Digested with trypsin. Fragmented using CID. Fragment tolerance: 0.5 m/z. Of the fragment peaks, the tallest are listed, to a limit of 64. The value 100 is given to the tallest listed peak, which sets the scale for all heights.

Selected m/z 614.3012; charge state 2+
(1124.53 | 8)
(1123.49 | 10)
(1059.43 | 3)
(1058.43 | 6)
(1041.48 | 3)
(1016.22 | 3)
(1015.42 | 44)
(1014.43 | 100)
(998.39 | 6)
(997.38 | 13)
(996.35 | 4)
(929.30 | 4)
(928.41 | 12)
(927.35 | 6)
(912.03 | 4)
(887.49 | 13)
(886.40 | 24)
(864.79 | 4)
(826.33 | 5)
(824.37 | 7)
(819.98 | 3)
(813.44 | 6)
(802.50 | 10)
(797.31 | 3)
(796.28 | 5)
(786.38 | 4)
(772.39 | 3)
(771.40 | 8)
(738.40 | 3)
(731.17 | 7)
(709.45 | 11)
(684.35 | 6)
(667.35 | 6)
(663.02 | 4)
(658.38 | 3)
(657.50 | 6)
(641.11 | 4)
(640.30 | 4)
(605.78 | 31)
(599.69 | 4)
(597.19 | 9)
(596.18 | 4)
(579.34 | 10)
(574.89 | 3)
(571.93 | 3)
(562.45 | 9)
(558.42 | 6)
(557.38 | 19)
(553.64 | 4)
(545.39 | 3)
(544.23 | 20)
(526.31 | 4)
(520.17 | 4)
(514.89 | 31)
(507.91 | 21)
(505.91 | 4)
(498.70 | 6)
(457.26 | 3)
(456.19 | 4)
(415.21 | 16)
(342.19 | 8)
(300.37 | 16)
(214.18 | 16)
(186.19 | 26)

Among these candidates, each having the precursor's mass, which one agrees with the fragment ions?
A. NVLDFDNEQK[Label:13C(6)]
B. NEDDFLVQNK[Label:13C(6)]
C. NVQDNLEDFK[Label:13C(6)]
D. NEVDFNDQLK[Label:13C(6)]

Answer: C
Matched fragment ions of the b and y series: 5 for A, 1 for B, 15 for C and 1 for D.

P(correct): 0.99
Assignments: y2 +FK[Label:13C(6)] 300.37, y3 +D 415.21, y4 +E 544.23, y5 +L 657.50, y6 +N 771.40, y7 +D 886.40, y8 +Q 1014.43, y8^2+ 507.91, y9^2+ +V 557.38, b2 +NV 214.18, b3 +Q 342.19, b4 +D 457.26, b6 +NL 684.35, b7 +E 813.44, b8 +D 928.41, y4-H2O 526.31, y5-NH3 640.30, y8-NH3 997.38, b6-NH3 667.35, b7-NH3 796.28, b9-NH3 1058.43, a2 186.19, p-H2O^2+ 605.78, y4 13C 545.39, y5 13C 658.38, y6 13C 772.39, b7-NH3 13C 797.31, y7 13C 887.49, b8 13C 929.30, y8-NH3 13C 998.39, y8 13C 1015.42, b9-NH3 13C 1059.43